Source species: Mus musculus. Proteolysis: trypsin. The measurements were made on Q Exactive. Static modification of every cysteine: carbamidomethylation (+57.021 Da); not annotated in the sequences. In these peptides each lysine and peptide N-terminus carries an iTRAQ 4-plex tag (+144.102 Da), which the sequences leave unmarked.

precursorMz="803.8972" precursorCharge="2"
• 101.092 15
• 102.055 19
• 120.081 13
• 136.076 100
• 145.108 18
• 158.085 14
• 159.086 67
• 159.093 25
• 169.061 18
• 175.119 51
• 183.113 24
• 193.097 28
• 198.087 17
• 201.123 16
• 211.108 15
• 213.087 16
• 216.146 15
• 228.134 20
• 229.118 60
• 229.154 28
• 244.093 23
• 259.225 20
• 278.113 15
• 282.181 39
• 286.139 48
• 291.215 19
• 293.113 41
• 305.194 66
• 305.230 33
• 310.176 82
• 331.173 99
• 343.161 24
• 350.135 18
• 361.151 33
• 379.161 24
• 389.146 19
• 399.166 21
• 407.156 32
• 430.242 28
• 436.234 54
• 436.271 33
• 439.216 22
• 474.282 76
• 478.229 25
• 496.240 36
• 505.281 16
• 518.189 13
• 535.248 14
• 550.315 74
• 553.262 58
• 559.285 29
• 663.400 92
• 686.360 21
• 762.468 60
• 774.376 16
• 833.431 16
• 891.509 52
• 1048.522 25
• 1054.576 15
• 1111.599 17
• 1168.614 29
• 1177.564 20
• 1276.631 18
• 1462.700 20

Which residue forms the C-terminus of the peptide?
Arginine, R.

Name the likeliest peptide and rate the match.
ADVESQFPDWIR
Reliability: 0.90
Alternative assignments: none in contention

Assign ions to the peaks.
y1 +R 175.119, y3 +WI 474.282, y5 +PD 686.360, y6 +F 833.431, y8 +SQ 1048.522, y9 +E 1177.564, y10 +V 1276.631, b1 +A 216.146, b2 +D 331.173, b3 +V 430.242, b4 +E 559.285, b6 +SQ 774.376, int(PDW) 399.166, Imm-E 102.055, Imm-F 120.081, Imm-W 159.093, whole tag 145.108

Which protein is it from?
SUN domain-containing protein 2 (Sun2, Q8BJS4), residues 465 to 476.

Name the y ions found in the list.
y1, y3, y5, y6, y8, y9 and y10.